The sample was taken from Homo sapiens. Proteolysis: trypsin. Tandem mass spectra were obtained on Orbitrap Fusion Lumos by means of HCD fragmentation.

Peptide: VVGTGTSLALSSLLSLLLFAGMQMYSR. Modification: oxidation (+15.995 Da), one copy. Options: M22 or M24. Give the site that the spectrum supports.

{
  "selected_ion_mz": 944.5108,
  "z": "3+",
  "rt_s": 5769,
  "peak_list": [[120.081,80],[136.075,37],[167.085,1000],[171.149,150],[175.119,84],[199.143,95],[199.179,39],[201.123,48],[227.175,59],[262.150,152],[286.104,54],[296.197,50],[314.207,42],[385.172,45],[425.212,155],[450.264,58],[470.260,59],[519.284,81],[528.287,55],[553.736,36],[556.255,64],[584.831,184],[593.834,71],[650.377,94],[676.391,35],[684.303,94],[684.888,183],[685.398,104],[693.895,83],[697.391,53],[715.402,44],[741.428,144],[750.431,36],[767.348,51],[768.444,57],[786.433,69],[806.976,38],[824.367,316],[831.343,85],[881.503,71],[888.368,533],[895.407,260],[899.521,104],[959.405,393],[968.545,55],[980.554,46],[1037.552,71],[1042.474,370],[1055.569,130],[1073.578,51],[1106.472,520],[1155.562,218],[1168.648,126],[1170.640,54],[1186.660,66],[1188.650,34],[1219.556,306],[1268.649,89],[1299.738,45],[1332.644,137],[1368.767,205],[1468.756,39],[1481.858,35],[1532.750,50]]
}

Modification site M22, peptide VVGTGTSLALSSLLSLLLFAGM(+15.99)QMYSR. Modification at M22 explains y4 at 556.255 and y5 at 684.303; modification at M24 does not.

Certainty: strong, 90%
Ion assignments: 120.08 (imm F); 136.08 (imm Y); 171.15 (a2); 175.12 (y1); 199.14 (b2); 199.18 (int LL-CO); 201.12 (int SL); 227.18 (int LL); 262.15 (y2); 296.20 (int SLL-H2O); 314.21 (int SLL); 425.21 (y3); 553.74 (y9^2); 556.26 (y4); 684.30 (y5); 697.39 (b8-H2O); 715.40 (b8); 767.35 (y6-CH4SO); 786.43 (b9); 824.37 (y7-CH4SO); 831.34 (y6); 881.50 (b10-H2O); 888.37 (y7); 895.41 (y8-CH4SO); 899.52 (b10); 959.41 (y8); 968.55 (b11-H2O); 1042.47 (y9-CH4SO); 1055.57 (b12-H2O); 1073.58 (b12); 1106.47 (y9); 1155.56 (y10-CH4SO); 1168.65 (b13-H2O); 1186.66 (b13); 1219.56 (y10); 1268.65 (y11-CH4SO); 1299.74 (b14); 1332.64 (y11); 1368.77 (b15-H2O); 1468.76 (y13-CH4SO); 1481.86 (b16-H2O); 1532.75 (y13)